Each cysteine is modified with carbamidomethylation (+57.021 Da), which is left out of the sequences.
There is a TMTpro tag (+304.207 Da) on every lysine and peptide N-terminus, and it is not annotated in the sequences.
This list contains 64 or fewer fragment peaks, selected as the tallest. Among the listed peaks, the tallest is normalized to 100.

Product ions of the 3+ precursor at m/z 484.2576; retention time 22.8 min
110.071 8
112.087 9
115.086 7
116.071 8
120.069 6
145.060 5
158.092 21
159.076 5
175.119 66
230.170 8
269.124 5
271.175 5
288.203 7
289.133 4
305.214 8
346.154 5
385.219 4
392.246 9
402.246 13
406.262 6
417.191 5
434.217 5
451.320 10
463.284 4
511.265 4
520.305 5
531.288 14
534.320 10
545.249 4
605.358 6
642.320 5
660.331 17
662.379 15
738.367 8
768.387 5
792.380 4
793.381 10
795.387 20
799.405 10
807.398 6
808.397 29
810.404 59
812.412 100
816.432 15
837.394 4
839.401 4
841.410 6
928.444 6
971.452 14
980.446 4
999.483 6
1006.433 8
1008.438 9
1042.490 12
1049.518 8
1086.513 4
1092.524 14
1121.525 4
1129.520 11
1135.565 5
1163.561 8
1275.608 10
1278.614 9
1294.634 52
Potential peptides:
1. SAGDREENIR | 99%
Modified residues: only the fixed ones
Molecular formula: C52[13C]7H100N18[15N]2O22
Theoretical neutral mass: 1449.7497 Da
Mass error: +0.9 ppm
Backbone bonds with an ion: 9 of 9
Termini: one end was not made by the enzyme
Annotated peaks: immonium R-NH3 at 112.087, y_1-NH3 at 158.092, y_1 at 175.119, y_2-NH3 at 271.175, y_2 at 288.203, whole tag at 305.214, y_3-NH3 at 385.219, b_1 at 392.246, y_3 at 402.246, b_2 at 463.284, b_3 at 520.305, y_4 at 531.288, y_5-H2O at 642.320, y_5 at 660.331, y_6-NH3 at 799.405, y_6 at 816.432, y_8-NH3 at 971.452, y_9-NH3 at 1042.490, b_7 at 1049.518, a_8 at 1135.565, b_8 at 1163.561

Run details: This one is from Mus musculus. Recorded for this sample: material: chondrocytes; extract: total protein (unenriched); fraction: 09. Proteolysis: trypsin. Note that the instrument was Orbitrap Fusion Lumos.